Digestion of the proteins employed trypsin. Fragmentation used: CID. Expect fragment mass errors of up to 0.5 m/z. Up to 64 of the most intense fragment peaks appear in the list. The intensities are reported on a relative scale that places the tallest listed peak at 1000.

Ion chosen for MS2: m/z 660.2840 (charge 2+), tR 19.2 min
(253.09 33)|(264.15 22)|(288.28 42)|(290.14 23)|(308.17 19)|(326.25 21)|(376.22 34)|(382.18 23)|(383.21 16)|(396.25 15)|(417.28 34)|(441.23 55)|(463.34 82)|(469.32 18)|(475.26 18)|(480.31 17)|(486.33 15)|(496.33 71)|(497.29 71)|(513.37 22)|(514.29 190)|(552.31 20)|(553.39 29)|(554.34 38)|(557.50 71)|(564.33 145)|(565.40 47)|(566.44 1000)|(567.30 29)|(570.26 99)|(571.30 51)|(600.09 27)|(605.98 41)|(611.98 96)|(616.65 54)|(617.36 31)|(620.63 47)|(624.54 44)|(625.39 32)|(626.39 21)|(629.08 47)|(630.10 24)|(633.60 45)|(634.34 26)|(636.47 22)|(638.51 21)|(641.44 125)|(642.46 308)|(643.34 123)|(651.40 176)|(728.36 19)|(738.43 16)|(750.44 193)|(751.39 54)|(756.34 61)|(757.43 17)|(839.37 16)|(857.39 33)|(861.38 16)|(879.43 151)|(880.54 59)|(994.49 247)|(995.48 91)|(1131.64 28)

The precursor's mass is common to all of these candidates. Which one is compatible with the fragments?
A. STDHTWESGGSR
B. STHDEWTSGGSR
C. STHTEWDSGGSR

Option: B; peptide: STHDEWTSGGSR.

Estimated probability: 0.99
Peaks accounted for:
566.44 → y(10)++
994.49 → y(9)
750.44 → y(7)
651.40 → prec-H2O++
879.43 → y(8)
564.33 → y(6)
570.26 → b(5)
995.48 → y(9) 13C
463.34 → y(5)
756.34 → b(6)
880.54 → y(8) 13C
441.23 → b(4)
751.39 → y(7) 13C
565.40 → y(6) 13C
376.22 → y(4)
857.39 → b(7)
1131.64 → y(10)
326.25 → b(3)
552.31 → b(5)-H2O
308.17 → b(3)-H2O
757.43 → b(6) 13C
839.37 → b(7)-H2O